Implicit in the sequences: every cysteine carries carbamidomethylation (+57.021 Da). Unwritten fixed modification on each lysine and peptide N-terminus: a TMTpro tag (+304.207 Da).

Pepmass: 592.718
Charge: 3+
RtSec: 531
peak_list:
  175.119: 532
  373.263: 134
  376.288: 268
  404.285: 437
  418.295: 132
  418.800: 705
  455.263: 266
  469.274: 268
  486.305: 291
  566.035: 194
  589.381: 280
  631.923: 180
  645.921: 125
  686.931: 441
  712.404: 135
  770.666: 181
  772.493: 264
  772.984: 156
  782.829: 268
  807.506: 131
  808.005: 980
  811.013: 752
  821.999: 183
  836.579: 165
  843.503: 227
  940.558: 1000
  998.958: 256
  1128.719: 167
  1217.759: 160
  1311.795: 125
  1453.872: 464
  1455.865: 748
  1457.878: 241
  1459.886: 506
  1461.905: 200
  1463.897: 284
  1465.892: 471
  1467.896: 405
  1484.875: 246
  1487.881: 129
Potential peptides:
  VKPPFIPTIR 99%
Formula: C73[13C]14H144N16[15N]4O18 | From protein: Serine/threonine-protein kinase N2 (PKN2, Q16513) | Species: Homo sapiens | Precursor neutral mass: 1775.132 Da | Order taken from the database: P4-F5, P7-I9
Matched peaks:
175.119  y1
486.305  y4
843.503  y7
940.558  y8
686.931  y9 2+
404.285  b1
836.579  b2
418.800  b2 2+
589.381  b5 2+
645.921  b6 2+
469.274  y4-NH3
376.288  a1
455.263  PPFI internal

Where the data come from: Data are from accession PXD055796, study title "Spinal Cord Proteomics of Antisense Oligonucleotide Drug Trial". organism=Homo sapiens. Cleaved with trypsin. Precursors were fragmented using HCD; instrument: Orbitrap Astral.